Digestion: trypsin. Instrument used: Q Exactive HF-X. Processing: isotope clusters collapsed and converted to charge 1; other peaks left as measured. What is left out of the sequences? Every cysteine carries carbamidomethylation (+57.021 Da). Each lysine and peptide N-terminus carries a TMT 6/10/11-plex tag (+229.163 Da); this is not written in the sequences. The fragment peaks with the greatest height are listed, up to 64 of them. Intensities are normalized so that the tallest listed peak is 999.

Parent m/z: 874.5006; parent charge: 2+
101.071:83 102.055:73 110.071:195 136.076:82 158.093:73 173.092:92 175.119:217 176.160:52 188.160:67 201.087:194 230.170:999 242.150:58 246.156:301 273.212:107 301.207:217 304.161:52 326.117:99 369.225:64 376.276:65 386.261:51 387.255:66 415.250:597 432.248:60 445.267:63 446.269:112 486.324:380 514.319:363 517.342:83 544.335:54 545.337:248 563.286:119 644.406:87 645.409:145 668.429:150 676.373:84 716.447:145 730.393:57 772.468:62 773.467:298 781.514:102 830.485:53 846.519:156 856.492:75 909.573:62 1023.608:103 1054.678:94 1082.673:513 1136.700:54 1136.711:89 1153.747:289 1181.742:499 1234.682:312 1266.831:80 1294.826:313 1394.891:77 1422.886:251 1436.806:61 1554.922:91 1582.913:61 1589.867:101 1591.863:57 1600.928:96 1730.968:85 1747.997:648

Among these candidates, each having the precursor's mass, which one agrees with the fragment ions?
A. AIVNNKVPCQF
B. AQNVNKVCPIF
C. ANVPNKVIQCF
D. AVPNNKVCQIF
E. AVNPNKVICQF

C.

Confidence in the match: 0.99
Assignments:
whole tag	230.170
prec	1747.997
b2	415.250
b6	1082.673
b7	1181.742
a3	486.324
b3	514.319
b8	1294.826
y8	1234.682
a7	1153.747
b9	1422.886
b1	301.207
int. VPNK	668.429
a1	273.212
int. PNKVI	781.514
y2	326.117
a6	1054.678
a10	1554.922
imm. Q	101.071
a8	1266.831
a9	1394.891
a2	387.255
int. PNKVIQ	909.573
b10	1582.913